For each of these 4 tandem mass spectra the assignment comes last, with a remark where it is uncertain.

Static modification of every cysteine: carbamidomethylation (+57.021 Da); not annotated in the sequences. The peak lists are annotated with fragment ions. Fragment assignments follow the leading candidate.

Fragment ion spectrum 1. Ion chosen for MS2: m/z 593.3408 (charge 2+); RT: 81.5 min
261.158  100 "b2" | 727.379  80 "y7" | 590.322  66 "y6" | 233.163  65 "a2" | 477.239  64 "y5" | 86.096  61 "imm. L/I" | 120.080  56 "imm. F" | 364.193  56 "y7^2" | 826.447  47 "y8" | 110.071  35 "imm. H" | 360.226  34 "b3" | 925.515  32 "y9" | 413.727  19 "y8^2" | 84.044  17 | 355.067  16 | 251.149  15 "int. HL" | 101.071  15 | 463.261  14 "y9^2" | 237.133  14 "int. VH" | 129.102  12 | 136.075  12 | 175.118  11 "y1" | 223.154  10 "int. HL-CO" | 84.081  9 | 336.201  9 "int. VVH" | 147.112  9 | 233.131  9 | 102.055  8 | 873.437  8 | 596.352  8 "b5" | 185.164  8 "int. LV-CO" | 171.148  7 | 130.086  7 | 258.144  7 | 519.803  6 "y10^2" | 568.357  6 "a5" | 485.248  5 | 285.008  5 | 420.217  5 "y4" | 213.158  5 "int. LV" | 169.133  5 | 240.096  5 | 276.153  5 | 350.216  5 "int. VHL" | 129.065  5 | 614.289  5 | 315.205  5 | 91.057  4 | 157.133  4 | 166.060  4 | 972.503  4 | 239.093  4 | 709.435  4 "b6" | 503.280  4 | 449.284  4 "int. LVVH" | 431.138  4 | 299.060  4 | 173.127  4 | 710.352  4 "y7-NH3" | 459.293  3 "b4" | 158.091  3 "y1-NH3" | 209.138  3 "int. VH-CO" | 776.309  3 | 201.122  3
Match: FLVVHLGGTSR
Match confidence: 99%
Other candidates: n/a

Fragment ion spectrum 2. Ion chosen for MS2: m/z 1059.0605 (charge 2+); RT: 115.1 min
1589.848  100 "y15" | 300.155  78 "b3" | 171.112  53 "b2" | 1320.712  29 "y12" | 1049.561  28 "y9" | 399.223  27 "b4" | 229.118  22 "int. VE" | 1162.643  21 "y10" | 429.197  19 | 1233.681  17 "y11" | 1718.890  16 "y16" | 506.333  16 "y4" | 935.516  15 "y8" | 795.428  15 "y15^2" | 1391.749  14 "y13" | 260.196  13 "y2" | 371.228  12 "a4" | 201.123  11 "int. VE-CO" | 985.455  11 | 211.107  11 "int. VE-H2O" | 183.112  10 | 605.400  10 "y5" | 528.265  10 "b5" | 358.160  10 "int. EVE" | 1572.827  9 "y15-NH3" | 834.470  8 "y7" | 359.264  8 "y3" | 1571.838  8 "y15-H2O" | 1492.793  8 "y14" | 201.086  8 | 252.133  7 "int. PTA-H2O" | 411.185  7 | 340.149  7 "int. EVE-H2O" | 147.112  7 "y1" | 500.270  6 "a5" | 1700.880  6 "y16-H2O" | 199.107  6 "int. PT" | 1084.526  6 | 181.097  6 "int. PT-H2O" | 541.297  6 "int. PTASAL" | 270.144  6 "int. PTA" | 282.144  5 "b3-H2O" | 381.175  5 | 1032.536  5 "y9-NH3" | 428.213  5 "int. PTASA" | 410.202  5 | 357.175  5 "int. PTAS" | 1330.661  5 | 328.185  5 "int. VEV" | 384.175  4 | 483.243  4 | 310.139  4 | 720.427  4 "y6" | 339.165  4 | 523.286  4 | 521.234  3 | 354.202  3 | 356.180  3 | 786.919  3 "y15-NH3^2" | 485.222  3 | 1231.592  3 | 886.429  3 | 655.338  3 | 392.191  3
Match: AVEVEPTASALNTNDVFVLK
Match confidence: 99%
Other candidates: n/a

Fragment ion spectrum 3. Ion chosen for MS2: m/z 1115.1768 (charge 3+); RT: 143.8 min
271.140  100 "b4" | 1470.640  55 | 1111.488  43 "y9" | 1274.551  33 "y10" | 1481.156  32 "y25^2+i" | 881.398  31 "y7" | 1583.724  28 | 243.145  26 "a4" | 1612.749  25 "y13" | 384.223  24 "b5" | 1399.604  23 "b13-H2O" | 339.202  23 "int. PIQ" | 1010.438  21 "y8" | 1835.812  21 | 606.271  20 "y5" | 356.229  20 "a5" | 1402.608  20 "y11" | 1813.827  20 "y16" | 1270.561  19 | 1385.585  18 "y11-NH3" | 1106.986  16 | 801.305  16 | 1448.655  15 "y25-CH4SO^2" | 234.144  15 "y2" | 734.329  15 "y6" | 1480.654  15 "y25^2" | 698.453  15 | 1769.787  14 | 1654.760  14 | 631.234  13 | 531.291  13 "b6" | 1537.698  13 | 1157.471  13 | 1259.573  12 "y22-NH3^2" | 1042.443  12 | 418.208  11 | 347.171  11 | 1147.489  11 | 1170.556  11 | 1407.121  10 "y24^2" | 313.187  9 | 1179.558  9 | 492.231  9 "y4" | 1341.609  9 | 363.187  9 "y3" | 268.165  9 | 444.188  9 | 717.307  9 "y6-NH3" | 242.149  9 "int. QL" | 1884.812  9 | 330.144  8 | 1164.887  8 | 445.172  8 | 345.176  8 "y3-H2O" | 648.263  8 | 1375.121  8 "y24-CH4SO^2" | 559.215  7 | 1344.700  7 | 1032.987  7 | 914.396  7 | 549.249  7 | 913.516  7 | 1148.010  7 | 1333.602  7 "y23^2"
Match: GAAAIFM(ox)MQLDDHLGGSPIQYTEFQNEESK
Match confidence: 55%
Other candidates: GAAAIFMM(ox)QLDDHLGGSPIQYTEFQNEESK, probability 45%
These differ only in where the modification sits.

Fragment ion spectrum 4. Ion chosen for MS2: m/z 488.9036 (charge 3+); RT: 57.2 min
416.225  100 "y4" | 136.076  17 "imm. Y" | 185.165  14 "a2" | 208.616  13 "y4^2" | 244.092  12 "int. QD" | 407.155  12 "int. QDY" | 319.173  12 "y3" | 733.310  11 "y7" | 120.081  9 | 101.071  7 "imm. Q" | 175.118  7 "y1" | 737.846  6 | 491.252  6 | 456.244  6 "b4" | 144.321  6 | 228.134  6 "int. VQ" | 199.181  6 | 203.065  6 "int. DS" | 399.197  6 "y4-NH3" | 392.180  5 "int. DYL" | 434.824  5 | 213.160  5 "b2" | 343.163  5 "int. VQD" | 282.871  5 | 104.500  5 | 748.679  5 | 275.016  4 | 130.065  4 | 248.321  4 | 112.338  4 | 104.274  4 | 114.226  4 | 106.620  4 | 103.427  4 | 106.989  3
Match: IVQDYLDSDPSGR
Match confidence: 99%
Other candidates: n/a

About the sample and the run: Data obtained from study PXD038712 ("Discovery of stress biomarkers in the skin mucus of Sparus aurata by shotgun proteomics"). Taxon: Sparus aurata. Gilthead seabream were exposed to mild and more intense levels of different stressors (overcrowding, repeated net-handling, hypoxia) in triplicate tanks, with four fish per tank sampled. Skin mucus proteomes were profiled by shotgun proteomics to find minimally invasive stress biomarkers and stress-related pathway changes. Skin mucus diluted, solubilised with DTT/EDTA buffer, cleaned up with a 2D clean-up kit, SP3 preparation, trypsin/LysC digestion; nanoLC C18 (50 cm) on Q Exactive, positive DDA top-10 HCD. Enzyme used for proteolysis: trypsin. Recorded on Q Exactive.